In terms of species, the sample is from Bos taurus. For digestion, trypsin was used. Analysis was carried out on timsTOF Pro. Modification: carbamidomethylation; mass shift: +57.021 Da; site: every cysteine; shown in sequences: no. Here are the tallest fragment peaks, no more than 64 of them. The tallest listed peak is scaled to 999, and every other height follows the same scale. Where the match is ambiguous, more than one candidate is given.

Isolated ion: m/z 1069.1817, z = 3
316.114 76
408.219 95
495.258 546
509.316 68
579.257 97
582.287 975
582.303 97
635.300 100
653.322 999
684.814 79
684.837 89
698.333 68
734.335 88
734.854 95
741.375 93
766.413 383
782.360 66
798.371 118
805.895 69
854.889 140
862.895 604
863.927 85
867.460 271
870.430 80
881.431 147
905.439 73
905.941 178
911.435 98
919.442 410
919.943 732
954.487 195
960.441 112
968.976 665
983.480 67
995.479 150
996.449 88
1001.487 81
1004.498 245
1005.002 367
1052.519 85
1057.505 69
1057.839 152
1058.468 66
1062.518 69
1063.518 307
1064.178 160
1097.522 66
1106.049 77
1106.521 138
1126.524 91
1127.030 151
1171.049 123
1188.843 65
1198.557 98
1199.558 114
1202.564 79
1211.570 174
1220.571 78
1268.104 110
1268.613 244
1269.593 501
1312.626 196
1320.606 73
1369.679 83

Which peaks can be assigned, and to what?
y3 +NFK 408.22 | y4 +S 495.26 | y5 +S 582.29 | y6 +A 653.32 | y7 +I 766.41 | y8 +T 867.46 | y9 +S 954.49 | y11 +DE 1198.56 | y12 +A 1269.59 | y12^2 635.30 | y13^2 +V 684.84 | y14^2 +I 741.38 | y15^2 +E 805.90 | y19^2 1057.51 | y20^2 +P 1106.05 | b7 881.43 | b8 +N 995.48 | b11 +PNN 1320.61 | y20-NH3^2 1097.52 | prec-NH3^3 1063.52 | int ADE 316.11 | y11 isotope 1199.56

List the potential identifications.
FLLYTNENPNNFQEIVADESTIASSNFK
Probability correct: 99%

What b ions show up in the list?
b7, b8 and b11.

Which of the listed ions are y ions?
y3, y4, y5, y6, y7, y8, y9, y11, y12, y13, y14, y15, y19 and y20.